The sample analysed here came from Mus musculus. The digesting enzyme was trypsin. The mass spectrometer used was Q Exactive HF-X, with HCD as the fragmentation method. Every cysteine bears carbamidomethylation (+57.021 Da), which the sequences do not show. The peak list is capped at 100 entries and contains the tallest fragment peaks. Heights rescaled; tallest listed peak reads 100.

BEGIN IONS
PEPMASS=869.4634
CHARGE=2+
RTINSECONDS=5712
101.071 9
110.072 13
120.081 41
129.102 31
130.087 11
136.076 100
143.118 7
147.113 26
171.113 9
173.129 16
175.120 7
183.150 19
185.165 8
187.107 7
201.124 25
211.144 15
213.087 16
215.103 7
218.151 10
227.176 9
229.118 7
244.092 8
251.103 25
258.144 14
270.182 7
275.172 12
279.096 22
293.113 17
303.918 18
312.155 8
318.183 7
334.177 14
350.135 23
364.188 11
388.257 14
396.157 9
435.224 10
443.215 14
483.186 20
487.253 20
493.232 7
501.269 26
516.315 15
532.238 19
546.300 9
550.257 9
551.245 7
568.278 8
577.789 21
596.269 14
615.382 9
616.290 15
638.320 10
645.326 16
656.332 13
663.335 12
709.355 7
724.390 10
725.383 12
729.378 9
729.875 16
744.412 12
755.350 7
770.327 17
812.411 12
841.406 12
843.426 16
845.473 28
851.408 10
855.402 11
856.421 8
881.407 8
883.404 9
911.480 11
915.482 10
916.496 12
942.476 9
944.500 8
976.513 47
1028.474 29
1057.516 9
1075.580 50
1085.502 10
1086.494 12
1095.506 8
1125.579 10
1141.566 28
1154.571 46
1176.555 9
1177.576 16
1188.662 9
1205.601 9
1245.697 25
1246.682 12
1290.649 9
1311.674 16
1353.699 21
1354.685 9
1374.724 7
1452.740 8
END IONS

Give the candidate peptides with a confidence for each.
SLYEGLVMTEVQIQK [0.99]

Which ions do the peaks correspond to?
147.113 y_1 +K | 275.172 y_2 +Q | 388.257 y_3 +I | 516.315 y_4 +Q | 615.382 y_5 +V | 845.473 y_7 +TE | 976.513 y_8 +M | 1075.580 y_9 +V | 1188.662 y_10 +L | 1245.697 y_11 +G | 1374.724 y_12 +E | 201.124 b_2 +SL | 364.188 b_3 +Y | 493.232 b_4 +E | 550.257 b_5 +G | 663.335 b_6 +L | 129.102 y_1-18 | 130.087 y_1-17 | 258.144 y_2-17 | 532.238 b_5-18 | 645.326 b_6-18 | 173.129 a_2 | 270.182 internal GLV | 350.135 internal YEG | 101.071 imm Q | 136.076 imm Y

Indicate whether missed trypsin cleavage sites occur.
None.